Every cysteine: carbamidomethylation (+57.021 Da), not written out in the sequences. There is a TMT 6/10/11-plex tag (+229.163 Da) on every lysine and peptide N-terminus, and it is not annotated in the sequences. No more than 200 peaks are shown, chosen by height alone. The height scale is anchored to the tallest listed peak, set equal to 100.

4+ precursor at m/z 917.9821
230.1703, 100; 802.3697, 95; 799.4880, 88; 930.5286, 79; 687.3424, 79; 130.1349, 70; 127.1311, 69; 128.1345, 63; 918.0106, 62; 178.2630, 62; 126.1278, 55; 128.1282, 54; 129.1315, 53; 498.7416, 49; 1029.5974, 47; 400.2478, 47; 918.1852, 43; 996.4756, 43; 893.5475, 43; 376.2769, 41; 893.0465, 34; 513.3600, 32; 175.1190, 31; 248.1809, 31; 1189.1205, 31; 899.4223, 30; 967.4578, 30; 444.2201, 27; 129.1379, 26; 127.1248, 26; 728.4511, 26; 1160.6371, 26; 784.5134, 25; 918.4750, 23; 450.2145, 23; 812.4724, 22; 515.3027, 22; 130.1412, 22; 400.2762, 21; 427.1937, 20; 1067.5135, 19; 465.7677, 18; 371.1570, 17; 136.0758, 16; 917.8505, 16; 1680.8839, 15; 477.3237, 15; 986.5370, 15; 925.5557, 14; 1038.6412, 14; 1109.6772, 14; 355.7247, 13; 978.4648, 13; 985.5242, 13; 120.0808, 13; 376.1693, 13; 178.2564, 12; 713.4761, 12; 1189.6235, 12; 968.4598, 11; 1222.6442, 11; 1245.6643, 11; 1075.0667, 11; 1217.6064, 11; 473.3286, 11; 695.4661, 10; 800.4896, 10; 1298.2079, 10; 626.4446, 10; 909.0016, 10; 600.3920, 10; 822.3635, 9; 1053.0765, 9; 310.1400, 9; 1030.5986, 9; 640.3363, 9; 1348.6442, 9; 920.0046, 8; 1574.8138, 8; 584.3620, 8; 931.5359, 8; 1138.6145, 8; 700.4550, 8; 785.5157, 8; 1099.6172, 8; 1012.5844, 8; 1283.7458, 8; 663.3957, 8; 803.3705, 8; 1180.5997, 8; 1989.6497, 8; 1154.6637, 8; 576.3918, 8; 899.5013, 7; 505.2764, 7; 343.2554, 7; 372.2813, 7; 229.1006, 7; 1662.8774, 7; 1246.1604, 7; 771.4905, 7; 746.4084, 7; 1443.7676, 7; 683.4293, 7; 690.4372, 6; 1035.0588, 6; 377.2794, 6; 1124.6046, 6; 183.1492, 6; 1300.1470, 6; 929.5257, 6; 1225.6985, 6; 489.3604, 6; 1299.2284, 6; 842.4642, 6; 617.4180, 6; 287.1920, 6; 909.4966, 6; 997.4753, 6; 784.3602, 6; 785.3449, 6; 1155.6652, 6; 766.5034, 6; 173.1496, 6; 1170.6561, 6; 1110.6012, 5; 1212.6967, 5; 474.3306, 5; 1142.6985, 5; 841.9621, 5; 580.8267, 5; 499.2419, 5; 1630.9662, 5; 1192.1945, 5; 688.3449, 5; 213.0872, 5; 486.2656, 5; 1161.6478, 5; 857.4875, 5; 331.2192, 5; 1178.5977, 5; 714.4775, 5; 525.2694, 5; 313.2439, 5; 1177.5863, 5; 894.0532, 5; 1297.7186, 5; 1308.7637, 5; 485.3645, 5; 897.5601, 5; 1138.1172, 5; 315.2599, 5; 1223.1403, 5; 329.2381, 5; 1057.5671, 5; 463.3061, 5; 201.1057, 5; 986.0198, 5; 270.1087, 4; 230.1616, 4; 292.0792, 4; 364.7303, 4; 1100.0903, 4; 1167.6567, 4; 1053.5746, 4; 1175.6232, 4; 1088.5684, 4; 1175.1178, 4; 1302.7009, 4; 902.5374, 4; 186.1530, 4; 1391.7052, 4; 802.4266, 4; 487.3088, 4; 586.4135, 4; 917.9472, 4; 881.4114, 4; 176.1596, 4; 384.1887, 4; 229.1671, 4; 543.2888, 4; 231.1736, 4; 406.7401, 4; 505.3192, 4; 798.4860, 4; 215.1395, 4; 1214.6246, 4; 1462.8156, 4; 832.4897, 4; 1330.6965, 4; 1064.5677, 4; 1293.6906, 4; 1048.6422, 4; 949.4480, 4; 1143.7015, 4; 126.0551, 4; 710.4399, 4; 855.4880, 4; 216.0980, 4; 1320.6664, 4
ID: GILSQAMVMCASSPEKVEILAPPNGSVPGDR
ID confidence: 0.90
Runners-up: none found
Formula: C152[13C]8H268N40[15N]2O49S3; Calculated monoisotopic mass: 3667.9142 Da; Measured neutral mass: 3667.899 Da; Order taken from the database: S12-K16, L20-N24, G25-S26, P28-D30
Assigned peaks:
* 175.1190 = y1
* 444.2201 = y4
* 543.2888 = y5
* 687.3424 = y7
* 287.1920 = b1
* 400.2762 = b2
* 513.3600 = b3
* 600.3920 = b4
* 728.4511 = b5
* 799.4880 = b6
* 930.5286 = b7
* 1029.5974 = b8
* 1160.6371 = b9
* 1320.6664 = b10
* 1391.7052 = b11
* 1075.0667 = b16^2
* 1124.6046 = b17^2
* 1189.1205 = b18^2
* 1245.6643 = b19^2
* 427.1937 = y4-NH3
* 784.3602 = y8-NH3
* 881.4114 = y9-NH3
* 978.4648 = y10-NH3
* 710.4399 = b5-H2O
* 1180.5997 = b18-NH3^2
* 1293.6906 = b20-NH3^2
* 372.2813 = a2
* 485.3645 = a3
* 700.4550 = a5
* 771.4905 = a6
* 902.5374 = a7
* 270.1087 = PGD internal
* 584.3620 = PEK internal
* 683.4293 = PEKV internal
* 812.4724 = PEKVE internal
* 925.5557 = PEKVEI internal
* 230.1703 = tag ion
* 126.1278 = tag reporter
* 127.1248 = tag reporter
* 127.1311 = tag reporter
* 128.1282 = tag reporter
* 128.1345 = tag reporter
* 129.1315 = tag reporter
* 129.1379 = tag reporter
* 130.1349 = tag reporter
* 130.1412 = tag reporter
* 231.1736 = tag ion 13C
* 688.3449 = y7 13C
* 800.4896 = b6 13C
* 931.5359 = b7 13C
* 1030.5986 = b8 13C
* 1161.6478 = b9 13C
* 1189.6235 = b18^2 13C
* 1246.1604 = b19^2 13C

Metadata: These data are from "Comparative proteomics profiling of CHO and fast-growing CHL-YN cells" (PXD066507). Sample origin: Cricetulus griseus. Experimental condition: tmt channels: CHO-K1-IgG cells, CHL-YN-IgG cells, lung tissue (triplicates); fraction: 12. Digestion was done with trypsin. The mass spectrometer used was Orbitrap Fusion Lumos, with HCD as the fragmentation method.